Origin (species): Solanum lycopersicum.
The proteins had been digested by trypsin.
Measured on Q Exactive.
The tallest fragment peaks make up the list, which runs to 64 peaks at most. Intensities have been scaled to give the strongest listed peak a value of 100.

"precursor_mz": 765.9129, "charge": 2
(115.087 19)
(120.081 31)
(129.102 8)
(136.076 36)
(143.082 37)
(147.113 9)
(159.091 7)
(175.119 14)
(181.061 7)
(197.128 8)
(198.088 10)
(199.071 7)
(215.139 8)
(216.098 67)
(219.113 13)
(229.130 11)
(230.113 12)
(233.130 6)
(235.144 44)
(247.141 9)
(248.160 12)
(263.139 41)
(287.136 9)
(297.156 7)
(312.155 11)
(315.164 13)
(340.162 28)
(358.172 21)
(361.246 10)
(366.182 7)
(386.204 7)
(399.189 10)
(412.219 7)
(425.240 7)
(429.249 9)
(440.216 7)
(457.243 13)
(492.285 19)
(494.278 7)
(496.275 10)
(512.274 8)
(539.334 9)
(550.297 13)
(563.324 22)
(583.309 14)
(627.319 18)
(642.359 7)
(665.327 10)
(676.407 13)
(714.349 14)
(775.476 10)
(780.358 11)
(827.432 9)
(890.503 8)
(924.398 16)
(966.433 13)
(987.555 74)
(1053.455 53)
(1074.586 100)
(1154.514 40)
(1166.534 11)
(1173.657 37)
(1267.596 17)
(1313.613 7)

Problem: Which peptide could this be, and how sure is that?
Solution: AASQVSPDVIAMLTK
Match confidence: 99%

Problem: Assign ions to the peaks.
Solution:
* 115.09 = a2
* 129.10 = y1-H2O
* 143.08 = b2
* 147.11 = y1
* 197.13 = LT-H2O internal
* 198.09 = SQ-H2O internal
* 215.14 = LT internal
* 216.10 = SQ internal
* 230.11 = b3
* 248.16 = y2
* 287.14 = ASQ internal
* 297.16 = SQV-H2O internal
* 312.16 = PDV internal
* 315.16 = SQV internal
* 340.16 = b4-H2O
* 358.17 = b4
* 361.25 = y3
* 386.20 = ASQV internal
* 399.19 = VSPD internal
* 412.22 = QVSP internal
* 425.24 = PDVI internal
* 429.25 = a5
* 440.22 = b5-NH3
* 457.24 = b5
* 492.29 = y4
* 494.28 = y9²⁺
* 496.28 = PDVIA internal
* 563.32 = y5
* 627.32 = PDVIAM internal
* 642.36 = y12-H2O²⁺
* 676.41 = y6
* 775.48 = y7
* 890.50 = y8
* 987.56 = y9
* 1074.59 = y10
* 1173.66 = y11